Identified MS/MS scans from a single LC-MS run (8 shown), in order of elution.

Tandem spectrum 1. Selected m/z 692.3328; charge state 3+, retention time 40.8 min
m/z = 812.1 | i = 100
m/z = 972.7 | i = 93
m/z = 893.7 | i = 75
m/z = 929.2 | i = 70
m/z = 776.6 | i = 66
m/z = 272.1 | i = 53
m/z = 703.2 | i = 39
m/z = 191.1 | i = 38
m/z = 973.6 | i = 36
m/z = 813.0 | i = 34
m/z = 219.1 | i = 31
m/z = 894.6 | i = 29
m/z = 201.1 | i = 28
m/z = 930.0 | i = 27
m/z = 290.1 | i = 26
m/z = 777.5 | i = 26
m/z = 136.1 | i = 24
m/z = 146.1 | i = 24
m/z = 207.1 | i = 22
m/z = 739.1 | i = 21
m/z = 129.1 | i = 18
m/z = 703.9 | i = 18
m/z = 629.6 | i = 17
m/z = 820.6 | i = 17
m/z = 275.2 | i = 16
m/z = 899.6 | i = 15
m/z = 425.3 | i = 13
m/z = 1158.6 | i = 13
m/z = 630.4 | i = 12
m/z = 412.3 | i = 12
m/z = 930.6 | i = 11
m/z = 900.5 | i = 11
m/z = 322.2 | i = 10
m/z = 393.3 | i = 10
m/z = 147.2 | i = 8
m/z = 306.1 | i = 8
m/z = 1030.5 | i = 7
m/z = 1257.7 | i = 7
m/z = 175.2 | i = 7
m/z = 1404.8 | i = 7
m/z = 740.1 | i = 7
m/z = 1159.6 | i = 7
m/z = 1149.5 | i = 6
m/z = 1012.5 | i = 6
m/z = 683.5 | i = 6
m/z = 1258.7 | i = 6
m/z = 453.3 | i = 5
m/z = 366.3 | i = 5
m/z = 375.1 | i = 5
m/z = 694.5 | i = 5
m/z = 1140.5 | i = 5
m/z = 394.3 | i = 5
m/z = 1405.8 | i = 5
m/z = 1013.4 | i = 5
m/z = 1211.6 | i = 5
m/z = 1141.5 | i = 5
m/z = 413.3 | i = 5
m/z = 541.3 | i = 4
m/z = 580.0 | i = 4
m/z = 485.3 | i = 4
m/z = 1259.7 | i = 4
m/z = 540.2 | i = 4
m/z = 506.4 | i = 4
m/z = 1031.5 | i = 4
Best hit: MSAYAFFVQTCREEHKK
Certainty: good, 90%
Assigned peaks:
- y1-18, 129.1
- Y immonium, 136.1
- a2, 191.1
- b2-18, 201.1
- y3(2+), 207.1
- b2, 219.1
- b3-18, 272.1
- y2, 275.2
- b3, 290.1
- y3, 412.3
- y3 iso1, 413.3
- a4, 425.3
- b4, 453.3
- y4, 541.3
- y9(2+), 580.0
- y10(2+), 629.6
- y11(2+) or b12(2+), 703.2
- y12(2+), 776.6
- y13(2+), 812.1
- y14(2+), 893.7
- y15(2+) or y7, 929.2
- y16(2+), 972.7
- y8-18, 1012.5
- y8-18 iso1, 1013.4
- y8, 1030.5
- y8 iso1, 1031.5
- y9-18, 1140.5
- y9-18 iso1, 1141.5
- y9, 1158.6
- y9 iso1, 1159.6
- y10, 1257.7
- y10 iso1, 1258.7
- y11, 1404.8

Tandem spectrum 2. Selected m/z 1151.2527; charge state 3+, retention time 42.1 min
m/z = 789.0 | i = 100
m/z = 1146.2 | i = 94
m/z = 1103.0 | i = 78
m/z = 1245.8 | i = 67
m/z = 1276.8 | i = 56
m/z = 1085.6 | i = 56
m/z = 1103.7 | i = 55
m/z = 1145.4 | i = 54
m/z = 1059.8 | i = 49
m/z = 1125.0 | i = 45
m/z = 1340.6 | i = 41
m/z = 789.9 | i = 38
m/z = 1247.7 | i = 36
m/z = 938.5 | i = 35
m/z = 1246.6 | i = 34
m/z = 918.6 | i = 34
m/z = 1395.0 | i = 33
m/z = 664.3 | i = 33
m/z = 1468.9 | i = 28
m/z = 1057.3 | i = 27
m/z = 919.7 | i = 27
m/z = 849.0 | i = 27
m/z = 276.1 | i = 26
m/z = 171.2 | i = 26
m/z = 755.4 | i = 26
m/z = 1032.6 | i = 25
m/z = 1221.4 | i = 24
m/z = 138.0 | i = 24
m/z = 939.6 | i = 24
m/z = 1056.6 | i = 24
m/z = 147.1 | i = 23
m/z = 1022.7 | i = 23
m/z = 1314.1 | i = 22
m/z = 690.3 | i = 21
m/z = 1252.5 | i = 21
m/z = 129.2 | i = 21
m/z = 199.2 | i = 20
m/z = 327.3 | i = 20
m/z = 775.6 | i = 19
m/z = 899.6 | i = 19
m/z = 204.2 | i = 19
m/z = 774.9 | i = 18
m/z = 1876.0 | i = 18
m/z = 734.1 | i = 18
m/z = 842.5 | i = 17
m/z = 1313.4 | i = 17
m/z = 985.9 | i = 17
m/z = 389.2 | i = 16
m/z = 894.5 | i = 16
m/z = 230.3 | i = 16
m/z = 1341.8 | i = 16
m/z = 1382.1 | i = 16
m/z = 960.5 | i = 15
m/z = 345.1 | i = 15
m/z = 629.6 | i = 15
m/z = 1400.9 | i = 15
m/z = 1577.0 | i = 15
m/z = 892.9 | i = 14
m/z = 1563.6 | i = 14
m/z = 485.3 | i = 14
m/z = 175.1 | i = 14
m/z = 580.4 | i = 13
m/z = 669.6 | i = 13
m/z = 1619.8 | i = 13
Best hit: VVQTDETARKPDHVPISSEDERNAIFQLEK
Certainty: good, 90%
Assigned peaks:
- y1, 147.1
- a2, 171.2
- b2, 199.2
- y2, 276.1
- y3, 389.2
- y5, 664.3
- b7-18, 755.4
- y20(3+), 775.6
- b14(2+), 789.0
- y16(2+), 938.5
- y18(2+), 1056.6
- b28(3+), 1059.8
- y28(3+), 1085.6
- b20(2+), 1103.0
- parent-18(3+), 1145.4
- b22(2+), 1245.8
- y10, 1247.7
- b12, 1340.6
- b12 iso1, 1341.8
- b25(2+), 1395.0
- y27(2+), 1563.6
- y16, 1876.0

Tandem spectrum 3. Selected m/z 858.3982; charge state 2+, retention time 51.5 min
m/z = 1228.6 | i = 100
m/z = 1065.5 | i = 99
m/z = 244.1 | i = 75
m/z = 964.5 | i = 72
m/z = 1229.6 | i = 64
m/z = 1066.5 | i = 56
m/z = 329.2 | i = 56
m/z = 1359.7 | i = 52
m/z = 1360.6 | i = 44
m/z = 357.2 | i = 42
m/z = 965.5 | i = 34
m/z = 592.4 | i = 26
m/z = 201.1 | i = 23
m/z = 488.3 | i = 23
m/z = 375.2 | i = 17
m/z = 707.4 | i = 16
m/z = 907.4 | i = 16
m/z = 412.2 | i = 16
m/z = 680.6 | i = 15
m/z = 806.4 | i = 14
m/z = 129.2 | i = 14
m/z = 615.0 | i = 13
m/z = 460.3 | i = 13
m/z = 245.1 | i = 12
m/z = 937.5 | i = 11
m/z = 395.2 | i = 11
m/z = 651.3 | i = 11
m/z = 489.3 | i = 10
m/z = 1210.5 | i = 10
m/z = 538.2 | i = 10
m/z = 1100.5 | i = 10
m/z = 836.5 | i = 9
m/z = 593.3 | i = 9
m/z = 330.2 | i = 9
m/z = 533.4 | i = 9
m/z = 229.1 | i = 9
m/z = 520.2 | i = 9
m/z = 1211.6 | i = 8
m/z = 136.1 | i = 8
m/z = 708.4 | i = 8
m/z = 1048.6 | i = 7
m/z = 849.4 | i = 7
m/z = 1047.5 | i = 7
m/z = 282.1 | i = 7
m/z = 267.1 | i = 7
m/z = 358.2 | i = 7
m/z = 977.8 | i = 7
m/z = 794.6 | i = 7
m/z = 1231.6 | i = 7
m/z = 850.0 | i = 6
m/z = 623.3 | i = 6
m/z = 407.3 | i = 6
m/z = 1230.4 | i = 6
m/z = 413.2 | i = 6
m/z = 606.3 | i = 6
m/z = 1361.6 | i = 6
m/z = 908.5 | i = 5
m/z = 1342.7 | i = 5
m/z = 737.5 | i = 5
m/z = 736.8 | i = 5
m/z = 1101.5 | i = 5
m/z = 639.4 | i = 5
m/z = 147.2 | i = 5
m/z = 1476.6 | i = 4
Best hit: GADIMYTGTVDCWRK
Certainty: good, 90%
Assigned peaks:
- b2, 129.2
- Y immonium, 136.1
- y1, 147.2
- b3, 244.1
- a4, 329.2
- b4, 357.2
- b4 iso1, 358.2
- a5, 460.3
- b5, 488.3
- y3, 489.3
- y9(2+), 533.4
- y4, 592.4
- y4 iso1, 593.3
- y10(2+), 615.0
- a6, 623.3
- b6, 651.3
- y11(2+), 680.6
- y5, 707.4
- y5 iso1, 708.4
- y12(2+), 736.8
- y13(2+), 794.6
- y6, 806.4
- parent-18(2+), 849.4
- y7, 907.4
- y7 iso1, 908.5
- y8, 964.5
- y8 iso1, 965.5
- y9-18, 1047.5
- y9-17, 1048.6
- y9, 1065.5
- y9 iso1, 1066.5
- y10-18 or b12-17, 1210.5
- y10, 1228.6
- y10 iso1, 1229.6
- y11-17, 1342.7
- y11, 1359.7
- y11 iso1, 1360.6

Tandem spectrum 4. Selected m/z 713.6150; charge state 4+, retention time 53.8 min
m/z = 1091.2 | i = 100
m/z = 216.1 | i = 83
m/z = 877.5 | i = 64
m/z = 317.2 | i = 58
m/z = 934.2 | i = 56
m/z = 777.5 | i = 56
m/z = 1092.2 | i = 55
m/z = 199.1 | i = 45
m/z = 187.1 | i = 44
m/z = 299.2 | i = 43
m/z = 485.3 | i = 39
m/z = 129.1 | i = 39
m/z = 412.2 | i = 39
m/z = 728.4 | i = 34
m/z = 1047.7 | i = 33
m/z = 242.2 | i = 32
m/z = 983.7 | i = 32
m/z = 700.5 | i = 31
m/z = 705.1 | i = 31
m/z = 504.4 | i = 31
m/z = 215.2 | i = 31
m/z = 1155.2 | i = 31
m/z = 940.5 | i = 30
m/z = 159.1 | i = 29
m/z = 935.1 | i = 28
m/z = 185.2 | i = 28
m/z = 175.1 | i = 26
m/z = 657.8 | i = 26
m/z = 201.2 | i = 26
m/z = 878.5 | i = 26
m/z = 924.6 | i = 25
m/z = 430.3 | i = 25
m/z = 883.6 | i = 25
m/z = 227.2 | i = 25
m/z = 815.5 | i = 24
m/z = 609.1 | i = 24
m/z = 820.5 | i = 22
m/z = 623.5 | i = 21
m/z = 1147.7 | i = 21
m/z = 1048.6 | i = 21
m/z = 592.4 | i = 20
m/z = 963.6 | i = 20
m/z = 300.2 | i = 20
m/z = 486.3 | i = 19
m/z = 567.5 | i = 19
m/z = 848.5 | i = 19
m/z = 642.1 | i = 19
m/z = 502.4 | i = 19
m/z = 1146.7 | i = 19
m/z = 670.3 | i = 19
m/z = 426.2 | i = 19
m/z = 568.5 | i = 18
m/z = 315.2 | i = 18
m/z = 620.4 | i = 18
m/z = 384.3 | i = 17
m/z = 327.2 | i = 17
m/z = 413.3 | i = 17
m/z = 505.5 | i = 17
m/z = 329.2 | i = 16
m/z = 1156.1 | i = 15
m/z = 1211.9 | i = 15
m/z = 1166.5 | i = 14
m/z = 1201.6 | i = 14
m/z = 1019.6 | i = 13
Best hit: SQTIIQSGAVIDCEDKNGNTPLHIAAR
Certainty: good, 90%
Assigned peaks:
- y3(2+) or b3(2+), 159.1
- y1, 175.1
- b2-17, 199.1
- b2, 216.1
- y3-18 or b3-18, 299.2
- y3 or b3, 317.2
- y4-18 or b4-18, 412.2
- y4 or b4, 430.3
- y5, 567.5
- y7, 777.5
- b8, 815.5
- y16(2+), 877.5
- y17(2+), 934.2
- y18(2+), 983.7
- y20(2+), 1047.7
- y21(2+), 1091.2
- y22(2+), 1155.2
- y23(2+) or b23(2+), 1211.9

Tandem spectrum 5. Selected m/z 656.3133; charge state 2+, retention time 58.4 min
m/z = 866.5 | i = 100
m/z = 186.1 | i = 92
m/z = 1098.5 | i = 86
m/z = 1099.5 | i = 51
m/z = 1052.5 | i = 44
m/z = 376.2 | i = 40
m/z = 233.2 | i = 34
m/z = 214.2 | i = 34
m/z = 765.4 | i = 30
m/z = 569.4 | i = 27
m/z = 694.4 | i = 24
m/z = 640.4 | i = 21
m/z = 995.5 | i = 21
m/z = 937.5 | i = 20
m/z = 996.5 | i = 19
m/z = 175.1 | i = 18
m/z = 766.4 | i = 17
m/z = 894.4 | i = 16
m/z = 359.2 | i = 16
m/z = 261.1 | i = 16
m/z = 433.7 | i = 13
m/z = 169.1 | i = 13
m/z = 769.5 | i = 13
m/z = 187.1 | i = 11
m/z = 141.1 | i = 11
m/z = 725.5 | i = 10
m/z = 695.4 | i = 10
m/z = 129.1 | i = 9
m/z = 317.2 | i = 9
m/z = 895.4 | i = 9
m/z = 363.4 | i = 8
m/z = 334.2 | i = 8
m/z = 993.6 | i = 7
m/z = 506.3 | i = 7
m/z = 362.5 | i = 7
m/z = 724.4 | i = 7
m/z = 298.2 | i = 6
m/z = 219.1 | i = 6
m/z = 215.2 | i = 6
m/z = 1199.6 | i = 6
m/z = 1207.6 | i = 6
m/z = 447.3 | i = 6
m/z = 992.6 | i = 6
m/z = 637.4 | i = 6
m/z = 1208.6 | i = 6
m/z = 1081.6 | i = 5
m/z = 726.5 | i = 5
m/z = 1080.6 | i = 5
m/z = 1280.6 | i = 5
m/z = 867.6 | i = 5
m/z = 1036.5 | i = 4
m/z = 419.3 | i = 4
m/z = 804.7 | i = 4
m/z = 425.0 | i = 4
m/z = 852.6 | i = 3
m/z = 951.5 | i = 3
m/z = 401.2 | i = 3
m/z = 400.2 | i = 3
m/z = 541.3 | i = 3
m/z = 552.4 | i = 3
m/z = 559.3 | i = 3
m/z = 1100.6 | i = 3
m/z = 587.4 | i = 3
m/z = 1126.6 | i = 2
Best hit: NVCTEAGMFAIR
Certainty: good, 90%
Assigned peaks:
- y1, 175.1
- a2, 186.1
- b2, 214.2
- b3, 317.2
- y3, 359.2
- b4-18, 400.2
- b4-17, 401.2
- y4, 506.3
- y5, 637.4
- y6, 694.4
- y6 iso1, 695.4
- y7, 765.4
- y7 iso1, 766.4
- y8, 894.4
- y8 iso1, 895.4
- y9, 995.5
- y10-18, 1080.6
- y10-17, 1081.6
- y10, 1098.5
- y10 iso1, 1099.5

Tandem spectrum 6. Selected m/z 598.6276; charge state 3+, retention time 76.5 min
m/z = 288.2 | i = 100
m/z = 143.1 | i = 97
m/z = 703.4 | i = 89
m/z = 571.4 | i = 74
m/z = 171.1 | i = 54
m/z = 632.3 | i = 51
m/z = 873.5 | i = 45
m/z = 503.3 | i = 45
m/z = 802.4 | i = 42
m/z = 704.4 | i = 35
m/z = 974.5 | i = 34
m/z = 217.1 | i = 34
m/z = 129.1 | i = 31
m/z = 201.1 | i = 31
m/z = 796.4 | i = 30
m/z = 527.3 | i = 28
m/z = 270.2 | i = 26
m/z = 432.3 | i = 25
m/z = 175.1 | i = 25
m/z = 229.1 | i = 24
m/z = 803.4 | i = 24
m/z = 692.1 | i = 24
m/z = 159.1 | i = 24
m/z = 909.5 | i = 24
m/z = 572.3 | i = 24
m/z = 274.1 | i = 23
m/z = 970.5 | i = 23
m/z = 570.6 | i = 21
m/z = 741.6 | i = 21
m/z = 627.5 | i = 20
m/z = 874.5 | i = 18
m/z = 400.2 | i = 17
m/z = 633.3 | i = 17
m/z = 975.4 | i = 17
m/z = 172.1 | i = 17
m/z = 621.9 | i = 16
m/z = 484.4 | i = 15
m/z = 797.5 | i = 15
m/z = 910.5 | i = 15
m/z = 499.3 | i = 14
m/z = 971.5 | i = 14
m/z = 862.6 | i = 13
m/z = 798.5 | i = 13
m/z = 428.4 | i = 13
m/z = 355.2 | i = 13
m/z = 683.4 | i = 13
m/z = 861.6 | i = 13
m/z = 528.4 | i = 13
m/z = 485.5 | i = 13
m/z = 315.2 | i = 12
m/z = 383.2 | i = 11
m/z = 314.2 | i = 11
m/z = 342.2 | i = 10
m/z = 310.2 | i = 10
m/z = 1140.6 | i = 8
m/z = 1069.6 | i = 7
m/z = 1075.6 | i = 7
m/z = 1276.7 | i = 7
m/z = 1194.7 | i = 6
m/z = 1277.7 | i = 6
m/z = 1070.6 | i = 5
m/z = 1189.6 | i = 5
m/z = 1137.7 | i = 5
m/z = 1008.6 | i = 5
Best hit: AVCMLSNTTAVAEAWAR
Certainty: good, 90%
Assigned peaks:
- a2, 143.1
- W immonium, 159.1
- b2, 171.1
- y1, 175.1
- y2-17, 229.1
- b3, 274.1
- y8-18(2+), 428.4
- y3, 432.3
- y4, 503.3
- y5, 632.3
- y5 iso1, 633.3
- y6, 703.4
- y6 iso1, 704.4
- y7, 802.4
- y7 iso1, 803.4
- y8, 873.5
- y8 iso1, 874.5
- y9, 974.5
- y9 iso1, 975.4
- y10, 1075.6
- y11, 1189.6
- y12, 1276.7
- y12 iso1, 1277.7

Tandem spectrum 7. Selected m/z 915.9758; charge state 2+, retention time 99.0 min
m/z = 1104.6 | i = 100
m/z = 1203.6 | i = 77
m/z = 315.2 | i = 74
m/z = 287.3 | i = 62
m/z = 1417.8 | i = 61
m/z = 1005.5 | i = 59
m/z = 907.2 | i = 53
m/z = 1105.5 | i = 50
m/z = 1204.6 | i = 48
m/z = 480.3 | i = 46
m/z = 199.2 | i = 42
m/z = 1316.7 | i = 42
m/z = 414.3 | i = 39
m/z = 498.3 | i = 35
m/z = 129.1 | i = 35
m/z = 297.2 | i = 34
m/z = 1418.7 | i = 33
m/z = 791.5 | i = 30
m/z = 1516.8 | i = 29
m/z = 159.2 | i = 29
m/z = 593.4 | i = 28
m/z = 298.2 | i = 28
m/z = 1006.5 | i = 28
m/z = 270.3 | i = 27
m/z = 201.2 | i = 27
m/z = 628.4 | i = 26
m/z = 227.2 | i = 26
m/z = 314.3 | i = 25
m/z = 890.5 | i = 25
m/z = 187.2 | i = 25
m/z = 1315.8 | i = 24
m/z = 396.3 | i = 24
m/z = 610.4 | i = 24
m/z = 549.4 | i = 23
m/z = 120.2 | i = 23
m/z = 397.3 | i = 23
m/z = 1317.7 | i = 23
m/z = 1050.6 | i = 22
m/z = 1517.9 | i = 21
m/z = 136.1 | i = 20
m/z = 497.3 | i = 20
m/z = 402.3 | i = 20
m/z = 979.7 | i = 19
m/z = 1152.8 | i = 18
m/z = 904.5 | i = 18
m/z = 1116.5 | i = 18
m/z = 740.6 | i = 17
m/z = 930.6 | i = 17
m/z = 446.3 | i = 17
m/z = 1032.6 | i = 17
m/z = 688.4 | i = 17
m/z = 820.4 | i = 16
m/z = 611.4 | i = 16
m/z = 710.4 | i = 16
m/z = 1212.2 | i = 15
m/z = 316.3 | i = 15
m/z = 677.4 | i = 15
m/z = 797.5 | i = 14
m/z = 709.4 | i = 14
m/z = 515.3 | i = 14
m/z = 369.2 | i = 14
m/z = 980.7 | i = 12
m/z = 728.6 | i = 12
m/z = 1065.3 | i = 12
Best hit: QWVTLVVDVNQCLEGK
Certainty: good, 90%
Assigned peaks:
- y1-18, 129.1
- W immonium, 159.2
- y2-17, 187.2
- a2, 287.3
- b2-18, 297.2
- b2, 315.2
- b3-18, 396.3
- b3, 414.3
- y4, 446.3
- b4-18, 497.3
- b4-17, 498.3
- b4, 515.3
- y5, 549.4
- y11-18(2+), 593.4
- b5-18, 610.4
- b5, 628.4
- y6, 677.4
- b6-18, 709.4
- b6-17, 710.4
- y7, 791.5
- y8, 890.5
- parent-18(2+), 907.2
- y9, 1005.5
- y9 iso1, 1006.5
- y10, 1104.6
- y10 iso1, 1105.5
- y11, 1203.6
- y11 iso1, 1204.6
- y12, 1316.7
- y12 iso1, 1317.7
- y13, 1417.8
- y13 iso1, 1418.7
- y14, 1516.8
- y14 iso1, 1517.9

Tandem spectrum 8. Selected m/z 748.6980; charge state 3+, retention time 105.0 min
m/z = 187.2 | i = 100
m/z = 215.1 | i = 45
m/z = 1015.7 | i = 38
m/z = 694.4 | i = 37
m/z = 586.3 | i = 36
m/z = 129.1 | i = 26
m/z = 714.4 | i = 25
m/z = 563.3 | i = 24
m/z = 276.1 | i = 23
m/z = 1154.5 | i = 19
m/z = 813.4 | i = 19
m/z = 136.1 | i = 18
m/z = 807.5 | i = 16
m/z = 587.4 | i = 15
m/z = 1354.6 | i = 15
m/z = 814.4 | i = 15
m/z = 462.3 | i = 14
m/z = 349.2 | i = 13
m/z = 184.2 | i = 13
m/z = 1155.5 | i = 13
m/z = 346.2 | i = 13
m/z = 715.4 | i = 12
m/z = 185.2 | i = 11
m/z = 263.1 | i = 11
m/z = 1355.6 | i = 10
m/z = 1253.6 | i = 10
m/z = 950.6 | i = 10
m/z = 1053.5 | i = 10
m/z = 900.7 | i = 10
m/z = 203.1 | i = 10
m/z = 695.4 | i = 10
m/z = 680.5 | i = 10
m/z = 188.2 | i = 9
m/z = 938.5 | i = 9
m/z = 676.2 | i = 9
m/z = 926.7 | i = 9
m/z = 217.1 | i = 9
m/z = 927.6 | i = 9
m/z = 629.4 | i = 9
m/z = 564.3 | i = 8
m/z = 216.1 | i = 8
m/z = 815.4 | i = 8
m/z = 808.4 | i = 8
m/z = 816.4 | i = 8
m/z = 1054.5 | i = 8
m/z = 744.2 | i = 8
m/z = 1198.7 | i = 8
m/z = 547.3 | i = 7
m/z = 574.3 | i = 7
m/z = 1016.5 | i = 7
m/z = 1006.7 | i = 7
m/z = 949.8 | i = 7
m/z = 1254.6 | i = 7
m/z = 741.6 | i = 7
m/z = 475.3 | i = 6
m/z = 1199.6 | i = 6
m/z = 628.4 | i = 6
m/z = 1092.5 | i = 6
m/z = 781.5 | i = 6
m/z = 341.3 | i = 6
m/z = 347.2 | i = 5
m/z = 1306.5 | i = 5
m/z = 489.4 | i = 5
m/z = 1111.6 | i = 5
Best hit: TIMVDDSKTVTDMLMTICAR
Certainty: good, 90%
Assigned peaks:
- a2, 187.2
- b2, 215.1
- b3, 346.2
- y3, 349.2
- y4, 462.3
- y5, 563.3
- y5 iso1, 564.3
- y6-18, 676.2
- y6, 694.4
- y6 iso1, 695.4
- y7, 807.5
- y7 iso1, 808.4
- y16(2+), 900.7
- y8, 938.5
- y17(2+), 949.8
- y18-18(2+), 1006.7
- y18(2+), 1015.7
- y9, 1053.5
- y9 iso1, 1054.5
- y10, 1154.5
- y10 iso1, 1155.5
- y11, 1253.6
- y11 iso1, 1254.6
- b12, 1306.5
- y12, 1354.6
- y12 iso1, 1355.6

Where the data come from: Sample organism: Homo sapiens. Recorded for this sample: strain: HEK; material: cell lysate; extract: GFP-Trap immunoprecipitation, on-bead trypsin/LysC digest; time: 2 days after transfection. The sample was digested using trypsin. Run on Orbitrap Fusion, fragmented with HCD. Fragment m/z values are accurate only to about 0.5.